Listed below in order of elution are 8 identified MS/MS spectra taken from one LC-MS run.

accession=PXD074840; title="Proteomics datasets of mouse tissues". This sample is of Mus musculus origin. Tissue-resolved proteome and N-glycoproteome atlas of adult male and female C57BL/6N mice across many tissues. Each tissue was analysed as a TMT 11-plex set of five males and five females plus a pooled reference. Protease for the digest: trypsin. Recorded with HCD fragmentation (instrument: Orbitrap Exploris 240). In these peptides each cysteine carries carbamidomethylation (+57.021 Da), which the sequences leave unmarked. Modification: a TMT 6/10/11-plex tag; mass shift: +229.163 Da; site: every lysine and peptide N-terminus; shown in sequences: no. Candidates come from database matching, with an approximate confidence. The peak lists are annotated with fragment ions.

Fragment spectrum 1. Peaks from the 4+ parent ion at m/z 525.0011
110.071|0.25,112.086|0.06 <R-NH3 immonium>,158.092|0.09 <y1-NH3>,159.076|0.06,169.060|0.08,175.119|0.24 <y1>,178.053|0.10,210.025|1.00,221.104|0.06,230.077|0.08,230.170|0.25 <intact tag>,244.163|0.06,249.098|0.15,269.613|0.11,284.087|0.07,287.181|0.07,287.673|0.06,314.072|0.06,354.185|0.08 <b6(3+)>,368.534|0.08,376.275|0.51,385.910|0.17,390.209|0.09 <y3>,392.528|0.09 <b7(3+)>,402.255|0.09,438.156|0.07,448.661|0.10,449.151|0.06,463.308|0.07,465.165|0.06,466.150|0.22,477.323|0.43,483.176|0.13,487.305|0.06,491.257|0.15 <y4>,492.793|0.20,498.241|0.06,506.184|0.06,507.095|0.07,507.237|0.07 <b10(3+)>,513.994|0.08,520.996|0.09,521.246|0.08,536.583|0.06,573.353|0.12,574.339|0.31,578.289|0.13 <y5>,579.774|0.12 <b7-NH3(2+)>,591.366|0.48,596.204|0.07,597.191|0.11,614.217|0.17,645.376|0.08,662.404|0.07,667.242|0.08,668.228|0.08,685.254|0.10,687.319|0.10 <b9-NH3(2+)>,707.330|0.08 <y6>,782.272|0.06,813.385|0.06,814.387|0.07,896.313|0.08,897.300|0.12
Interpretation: REEEMRDTNESTNTR (strong, 90%)
Protein match: Transmembrane emp24 domain-containing protein 10 (Tmed10, Q9D1D4)
Protein positions: 171-185

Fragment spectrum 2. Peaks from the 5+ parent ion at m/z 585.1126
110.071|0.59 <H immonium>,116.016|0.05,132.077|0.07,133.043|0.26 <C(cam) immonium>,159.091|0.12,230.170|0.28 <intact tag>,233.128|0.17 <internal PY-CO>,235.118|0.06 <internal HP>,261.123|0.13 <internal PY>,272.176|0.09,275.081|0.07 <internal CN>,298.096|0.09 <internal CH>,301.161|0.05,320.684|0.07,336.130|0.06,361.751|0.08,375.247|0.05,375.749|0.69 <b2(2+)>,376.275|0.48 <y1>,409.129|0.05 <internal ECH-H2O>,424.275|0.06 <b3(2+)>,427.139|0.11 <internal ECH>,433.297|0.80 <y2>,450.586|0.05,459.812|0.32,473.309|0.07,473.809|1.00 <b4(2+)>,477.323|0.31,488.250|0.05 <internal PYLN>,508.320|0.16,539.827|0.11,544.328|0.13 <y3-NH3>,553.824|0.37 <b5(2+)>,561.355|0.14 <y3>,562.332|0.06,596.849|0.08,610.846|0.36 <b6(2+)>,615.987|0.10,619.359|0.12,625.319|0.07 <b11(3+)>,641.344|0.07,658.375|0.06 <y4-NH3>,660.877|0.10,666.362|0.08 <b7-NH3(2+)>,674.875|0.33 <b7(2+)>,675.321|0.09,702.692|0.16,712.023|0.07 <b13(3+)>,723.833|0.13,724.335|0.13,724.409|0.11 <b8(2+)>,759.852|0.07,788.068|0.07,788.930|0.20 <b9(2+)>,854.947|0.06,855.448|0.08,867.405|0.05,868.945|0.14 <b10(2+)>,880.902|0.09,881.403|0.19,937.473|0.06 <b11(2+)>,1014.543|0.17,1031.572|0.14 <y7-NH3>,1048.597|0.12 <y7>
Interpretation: YKPVCNQVECHPYLNQGK (very strong, 99%)
Protein match: Estradiol 17 beta-dehydrogenase 5 (Akr1c6, P70694)
Protein positions: 184-201

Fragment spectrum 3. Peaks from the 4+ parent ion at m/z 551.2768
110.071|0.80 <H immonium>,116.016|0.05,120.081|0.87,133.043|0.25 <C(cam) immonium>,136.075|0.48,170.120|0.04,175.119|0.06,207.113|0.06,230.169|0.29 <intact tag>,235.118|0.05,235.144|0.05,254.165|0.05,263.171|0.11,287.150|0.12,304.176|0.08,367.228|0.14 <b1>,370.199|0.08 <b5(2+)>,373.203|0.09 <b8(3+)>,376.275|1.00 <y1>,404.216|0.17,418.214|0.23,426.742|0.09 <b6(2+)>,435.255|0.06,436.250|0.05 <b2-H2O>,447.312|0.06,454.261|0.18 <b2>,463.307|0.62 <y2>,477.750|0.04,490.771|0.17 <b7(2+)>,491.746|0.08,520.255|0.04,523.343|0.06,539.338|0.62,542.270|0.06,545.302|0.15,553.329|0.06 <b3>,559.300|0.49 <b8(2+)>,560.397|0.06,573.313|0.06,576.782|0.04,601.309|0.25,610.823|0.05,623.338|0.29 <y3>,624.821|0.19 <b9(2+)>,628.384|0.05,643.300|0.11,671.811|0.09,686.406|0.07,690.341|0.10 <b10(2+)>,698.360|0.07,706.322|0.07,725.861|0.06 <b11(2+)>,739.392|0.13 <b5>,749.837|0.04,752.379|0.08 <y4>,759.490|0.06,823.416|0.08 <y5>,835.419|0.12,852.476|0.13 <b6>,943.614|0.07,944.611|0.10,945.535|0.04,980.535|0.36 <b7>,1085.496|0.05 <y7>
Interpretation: HSVGELQHMMAECSK (very strong, 99%)
Protein match: Carnitine O-palmitoyltransferase 2, mitochondrial (Cpt2, P52825)
Protein positions: 523-537

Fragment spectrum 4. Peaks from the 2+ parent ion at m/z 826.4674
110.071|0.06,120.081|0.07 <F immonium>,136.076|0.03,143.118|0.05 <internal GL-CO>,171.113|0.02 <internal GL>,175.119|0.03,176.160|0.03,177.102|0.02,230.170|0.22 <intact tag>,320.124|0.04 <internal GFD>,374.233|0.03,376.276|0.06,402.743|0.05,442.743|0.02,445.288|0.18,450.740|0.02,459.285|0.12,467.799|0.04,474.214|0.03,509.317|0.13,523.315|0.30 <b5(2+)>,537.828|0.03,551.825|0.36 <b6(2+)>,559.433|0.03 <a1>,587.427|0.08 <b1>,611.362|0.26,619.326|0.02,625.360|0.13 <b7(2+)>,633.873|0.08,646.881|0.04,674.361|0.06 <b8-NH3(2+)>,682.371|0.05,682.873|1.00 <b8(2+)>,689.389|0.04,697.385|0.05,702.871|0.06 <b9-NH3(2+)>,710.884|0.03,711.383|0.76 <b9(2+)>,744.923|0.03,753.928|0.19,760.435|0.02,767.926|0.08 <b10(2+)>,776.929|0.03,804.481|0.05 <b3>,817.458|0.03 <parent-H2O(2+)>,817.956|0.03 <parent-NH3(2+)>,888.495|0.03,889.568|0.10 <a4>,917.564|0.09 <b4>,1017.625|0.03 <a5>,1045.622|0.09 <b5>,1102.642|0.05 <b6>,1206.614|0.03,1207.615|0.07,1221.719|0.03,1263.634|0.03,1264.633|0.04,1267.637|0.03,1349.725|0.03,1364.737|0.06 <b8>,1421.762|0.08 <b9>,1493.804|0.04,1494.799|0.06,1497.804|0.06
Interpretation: KCGLQGFDGIV (very strong, 99%)
Protein match: Ketohexokinase (Khk, P97328)
Protein positions: 288-298

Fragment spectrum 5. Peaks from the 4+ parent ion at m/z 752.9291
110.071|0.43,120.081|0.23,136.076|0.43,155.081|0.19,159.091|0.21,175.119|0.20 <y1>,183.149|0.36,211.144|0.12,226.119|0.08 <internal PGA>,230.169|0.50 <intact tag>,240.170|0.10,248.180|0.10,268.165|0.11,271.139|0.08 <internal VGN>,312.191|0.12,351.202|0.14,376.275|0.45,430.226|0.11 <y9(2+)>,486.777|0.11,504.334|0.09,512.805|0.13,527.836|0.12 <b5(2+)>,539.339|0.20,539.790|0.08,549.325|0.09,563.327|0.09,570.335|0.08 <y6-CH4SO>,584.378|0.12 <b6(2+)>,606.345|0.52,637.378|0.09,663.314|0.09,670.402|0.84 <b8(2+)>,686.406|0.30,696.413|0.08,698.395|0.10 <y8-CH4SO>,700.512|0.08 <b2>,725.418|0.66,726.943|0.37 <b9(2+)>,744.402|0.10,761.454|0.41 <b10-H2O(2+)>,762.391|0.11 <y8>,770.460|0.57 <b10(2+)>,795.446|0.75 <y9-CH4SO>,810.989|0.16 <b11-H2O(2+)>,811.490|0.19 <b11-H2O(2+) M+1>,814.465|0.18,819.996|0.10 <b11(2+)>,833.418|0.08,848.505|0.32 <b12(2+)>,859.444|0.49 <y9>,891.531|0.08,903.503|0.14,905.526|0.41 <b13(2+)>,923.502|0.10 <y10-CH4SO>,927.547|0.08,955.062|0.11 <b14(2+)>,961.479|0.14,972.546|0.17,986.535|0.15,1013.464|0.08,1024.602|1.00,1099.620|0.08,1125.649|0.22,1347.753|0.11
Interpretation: LKPEQLGDISVGNVLQPGAGAIM(ox)AR (very strong, 99%)
Protein match: 3-ketoacyl-CoA thiolase B, peroxisomal (Acaa1b, Q8VCH0)
Protein positions: 78-102

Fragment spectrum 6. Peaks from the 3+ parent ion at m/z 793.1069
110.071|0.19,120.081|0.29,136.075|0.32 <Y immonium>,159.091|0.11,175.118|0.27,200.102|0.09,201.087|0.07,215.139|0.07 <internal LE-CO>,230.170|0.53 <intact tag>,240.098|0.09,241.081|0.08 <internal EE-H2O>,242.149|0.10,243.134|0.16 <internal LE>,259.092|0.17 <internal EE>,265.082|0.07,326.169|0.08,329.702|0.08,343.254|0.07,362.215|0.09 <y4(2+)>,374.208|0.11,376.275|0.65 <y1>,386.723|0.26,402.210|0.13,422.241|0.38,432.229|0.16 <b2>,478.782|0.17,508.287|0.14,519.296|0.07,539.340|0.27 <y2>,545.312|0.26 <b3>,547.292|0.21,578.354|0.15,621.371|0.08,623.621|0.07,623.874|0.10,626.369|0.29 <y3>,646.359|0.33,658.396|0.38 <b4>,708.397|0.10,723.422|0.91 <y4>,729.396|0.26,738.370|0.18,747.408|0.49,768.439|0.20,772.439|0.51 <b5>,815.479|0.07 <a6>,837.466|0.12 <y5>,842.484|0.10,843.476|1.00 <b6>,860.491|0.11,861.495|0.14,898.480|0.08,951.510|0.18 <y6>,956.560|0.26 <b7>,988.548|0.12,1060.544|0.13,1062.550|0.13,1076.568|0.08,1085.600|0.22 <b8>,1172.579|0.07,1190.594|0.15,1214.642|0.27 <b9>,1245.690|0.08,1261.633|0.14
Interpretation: SDLLNALEEVINNPSYK (very strong, 99%)
Protein match: UDP-glucuronosyltransferase (Ugt2b35, Q8BJL9)
Protein positions: 423-439
Likely co-fragmented peptide: ESTVTLQQAEYEFLSFVR (3+, m/z 792.75): y1 175.12, y4 508.29, b3 547.29, y5 621.37, b4 646.36, b5 747.41, y6 768.44, b6 860.49, b7 988.55, y8 1060.54

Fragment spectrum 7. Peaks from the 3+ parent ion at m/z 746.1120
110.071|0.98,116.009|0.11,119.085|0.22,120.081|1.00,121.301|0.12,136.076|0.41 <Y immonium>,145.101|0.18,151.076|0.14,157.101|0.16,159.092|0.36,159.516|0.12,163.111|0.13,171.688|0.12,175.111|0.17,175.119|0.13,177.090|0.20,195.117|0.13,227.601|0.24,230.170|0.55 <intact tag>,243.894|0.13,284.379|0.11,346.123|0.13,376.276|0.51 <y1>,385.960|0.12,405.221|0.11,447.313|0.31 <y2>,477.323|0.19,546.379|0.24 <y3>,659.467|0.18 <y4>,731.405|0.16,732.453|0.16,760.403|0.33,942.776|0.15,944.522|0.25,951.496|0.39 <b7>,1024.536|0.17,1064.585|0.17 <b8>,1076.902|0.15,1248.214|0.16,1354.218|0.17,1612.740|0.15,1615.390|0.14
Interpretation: SSEYIAAILELSALVAK (strong, 90%)
Protein match: Leukotriene-B4 omega-hydroxylase 3 (Cyp4f14, Q9EP75)
Protein positions: 218-234

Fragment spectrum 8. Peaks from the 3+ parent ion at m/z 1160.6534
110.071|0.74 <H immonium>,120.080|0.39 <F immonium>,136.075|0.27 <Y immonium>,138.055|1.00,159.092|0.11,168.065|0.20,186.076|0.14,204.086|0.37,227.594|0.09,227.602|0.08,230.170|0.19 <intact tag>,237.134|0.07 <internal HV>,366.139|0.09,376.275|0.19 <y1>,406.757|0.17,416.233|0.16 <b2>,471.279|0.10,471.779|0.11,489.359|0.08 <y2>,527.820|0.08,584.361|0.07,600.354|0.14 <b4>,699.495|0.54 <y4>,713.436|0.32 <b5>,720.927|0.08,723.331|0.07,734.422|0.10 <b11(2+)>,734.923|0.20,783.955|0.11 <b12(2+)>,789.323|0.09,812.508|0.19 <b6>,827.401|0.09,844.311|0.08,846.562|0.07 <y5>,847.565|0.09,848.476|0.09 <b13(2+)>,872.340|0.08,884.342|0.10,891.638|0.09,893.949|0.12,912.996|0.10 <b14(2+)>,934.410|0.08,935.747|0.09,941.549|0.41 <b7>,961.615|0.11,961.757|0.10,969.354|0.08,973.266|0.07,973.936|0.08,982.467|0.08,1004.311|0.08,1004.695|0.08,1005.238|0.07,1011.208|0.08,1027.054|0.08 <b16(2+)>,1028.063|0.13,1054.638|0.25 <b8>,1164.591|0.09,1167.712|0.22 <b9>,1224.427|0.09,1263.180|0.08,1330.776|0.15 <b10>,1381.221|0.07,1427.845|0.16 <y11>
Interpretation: ADIALVELLYHVEELDPGVVDNFPLLK (very strong, 99%)
Protein match: Glutathione S-transferase A3 (Gsta3, P30115)
Protein positions: 156-182